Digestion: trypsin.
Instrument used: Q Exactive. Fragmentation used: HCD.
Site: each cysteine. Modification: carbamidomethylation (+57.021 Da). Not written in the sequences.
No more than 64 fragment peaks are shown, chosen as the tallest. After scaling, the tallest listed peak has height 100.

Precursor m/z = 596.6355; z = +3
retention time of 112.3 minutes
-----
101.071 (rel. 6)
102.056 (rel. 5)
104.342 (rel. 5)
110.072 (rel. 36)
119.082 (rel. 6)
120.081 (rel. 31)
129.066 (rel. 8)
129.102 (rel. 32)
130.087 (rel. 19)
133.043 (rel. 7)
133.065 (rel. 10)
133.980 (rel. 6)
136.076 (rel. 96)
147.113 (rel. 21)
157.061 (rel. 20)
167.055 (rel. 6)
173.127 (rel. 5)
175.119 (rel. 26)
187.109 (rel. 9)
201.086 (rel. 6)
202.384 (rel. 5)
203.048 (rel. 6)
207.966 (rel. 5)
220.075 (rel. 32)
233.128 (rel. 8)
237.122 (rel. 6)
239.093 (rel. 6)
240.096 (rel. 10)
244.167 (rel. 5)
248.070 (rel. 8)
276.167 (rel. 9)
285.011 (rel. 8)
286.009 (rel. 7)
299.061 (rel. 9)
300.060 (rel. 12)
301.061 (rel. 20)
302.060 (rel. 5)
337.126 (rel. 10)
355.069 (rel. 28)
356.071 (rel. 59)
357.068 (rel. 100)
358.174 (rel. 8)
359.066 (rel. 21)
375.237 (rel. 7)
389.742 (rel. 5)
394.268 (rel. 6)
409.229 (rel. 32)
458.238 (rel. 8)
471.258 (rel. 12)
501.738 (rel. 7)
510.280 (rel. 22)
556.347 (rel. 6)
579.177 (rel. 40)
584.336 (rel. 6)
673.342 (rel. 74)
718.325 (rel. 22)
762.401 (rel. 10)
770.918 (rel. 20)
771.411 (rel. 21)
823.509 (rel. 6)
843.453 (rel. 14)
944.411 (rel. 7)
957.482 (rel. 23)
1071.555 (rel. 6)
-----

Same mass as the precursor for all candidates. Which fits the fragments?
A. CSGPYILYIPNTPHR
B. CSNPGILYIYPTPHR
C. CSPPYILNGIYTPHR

(C)
Matched b and y ions by option: 5 for A, 5 for B and 9 for C.

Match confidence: near certain
Fragment assignments: 175.119 = y1; 409.229 = y3; 510.280 = y4; 673.342 = y5; 843.453 = y7; 957.482 = y8; 770.918 = y13(2+); 248.070 = b2; 718.325 = b6; 762.401 = y13-NH3(2+); 133.043 = a1; 220.075 = a2; 358.174 = int. PPY; 471.258 = int. PPYI; 110.072 = imm(H); 136.076 = imm(Y)